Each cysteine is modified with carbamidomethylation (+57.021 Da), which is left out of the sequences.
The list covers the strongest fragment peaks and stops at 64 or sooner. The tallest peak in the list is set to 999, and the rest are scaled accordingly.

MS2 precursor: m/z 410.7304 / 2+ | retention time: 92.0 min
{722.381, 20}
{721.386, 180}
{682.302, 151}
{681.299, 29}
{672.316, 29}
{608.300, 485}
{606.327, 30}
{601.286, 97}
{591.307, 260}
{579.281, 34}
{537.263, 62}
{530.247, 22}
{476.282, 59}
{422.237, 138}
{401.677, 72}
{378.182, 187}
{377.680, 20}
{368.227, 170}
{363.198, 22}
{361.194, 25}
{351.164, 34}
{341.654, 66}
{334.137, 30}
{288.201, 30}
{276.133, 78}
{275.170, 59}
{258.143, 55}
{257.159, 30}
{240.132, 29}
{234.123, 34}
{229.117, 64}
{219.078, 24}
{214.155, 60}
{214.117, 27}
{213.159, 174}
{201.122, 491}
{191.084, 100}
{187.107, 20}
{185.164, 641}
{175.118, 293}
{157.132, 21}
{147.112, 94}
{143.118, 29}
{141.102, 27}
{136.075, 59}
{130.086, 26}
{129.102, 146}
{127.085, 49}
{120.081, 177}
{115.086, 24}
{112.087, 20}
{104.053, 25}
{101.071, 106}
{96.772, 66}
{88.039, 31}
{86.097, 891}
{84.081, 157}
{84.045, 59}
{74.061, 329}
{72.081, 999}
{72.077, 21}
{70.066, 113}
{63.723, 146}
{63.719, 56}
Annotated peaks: 147.112 = y_1 +K | 275.170 = y_2 +Q | 422.237 = y_3 +F | 537.263 = y_4 +D | 608.300 = y_5 +A | 721.386 = y_6 +L | 361.194 = y_6^2 | 213.159 = b_2 +VL | 129.102 = y_1-H2O | 130.086 = y_1-NH3 | 257.159 = y_2-H2O | 258.143 = y_2-NH3 | 185.164 = a_2 | 276.133 = internal FQ | 334.137 = internal ADF | 72.081 = Imm-V | 84.045 = Imm-Q-NH3 | 84.081 = Imm-K-NH3 | 86.097 = Imm-L/I | 88.039 = Imm-D | 101.071 = Imm-Q | 120.081 = Imm-F
Peptide call: VLADFQK
Conf.: 99%
Mods: none
Monoisotopic mass: 819.4491 Da
Precursor error: -3.4 ppm
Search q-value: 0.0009
Neutral mass: 819.446 Da
Residues whose order the peaks leave open: none

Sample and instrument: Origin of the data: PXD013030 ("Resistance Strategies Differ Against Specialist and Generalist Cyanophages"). Experimental condition: organism: Synechococcus; treatment: cyanophage infection. Cleaved with trypsin. Acquired on Q Exactive with HCD.